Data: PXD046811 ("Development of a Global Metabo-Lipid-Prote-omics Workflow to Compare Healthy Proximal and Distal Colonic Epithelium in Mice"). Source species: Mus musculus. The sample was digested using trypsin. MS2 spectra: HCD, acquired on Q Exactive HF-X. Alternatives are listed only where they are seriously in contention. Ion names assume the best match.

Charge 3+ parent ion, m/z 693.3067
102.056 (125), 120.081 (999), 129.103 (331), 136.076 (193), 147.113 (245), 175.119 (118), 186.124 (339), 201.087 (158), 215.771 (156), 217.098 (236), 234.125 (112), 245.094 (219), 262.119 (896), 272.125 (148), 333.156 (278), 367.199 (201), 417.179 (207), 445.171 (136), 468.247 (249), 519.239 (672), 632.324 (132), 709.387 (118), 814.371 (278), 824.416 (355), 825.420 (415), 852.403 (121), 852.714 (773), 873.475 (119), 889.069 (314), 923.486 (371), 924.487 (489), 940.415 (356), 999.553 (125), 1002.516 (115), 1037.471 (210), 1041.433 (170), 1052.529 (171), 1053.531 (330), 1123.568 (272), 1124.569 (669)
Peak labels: 175.119 is y1 +R, 940.415 is y8, 1037.471 is y9 +P, 519.239 is y9^2, 1041.433 is b8, 102.056 is imm(E), 120.081 is imm(F), 136.076 is imm(Y)
Sequences that fit:
- KMLYDM[+15.9949]ENPPADDYFGR, 40%
- KM[+15.9949]LYDMENPPADDYFGR, 20%
- none of these, 40%
Same sequence; the site is what is uncertain.
Measured neutral mass: 2076.898 Da
Likely co-fragmented peptide: FNAEVDQITGYK/2 at m/z 692.84, with 147.113 is y1, 262.119 is b2, 333.156 is b3, 367.199 is y3, 468.247 is y4, 709.387 is y6, 824.416 is y7, 923.486 is y8, 1052.529 is y9, 1123.568 is y10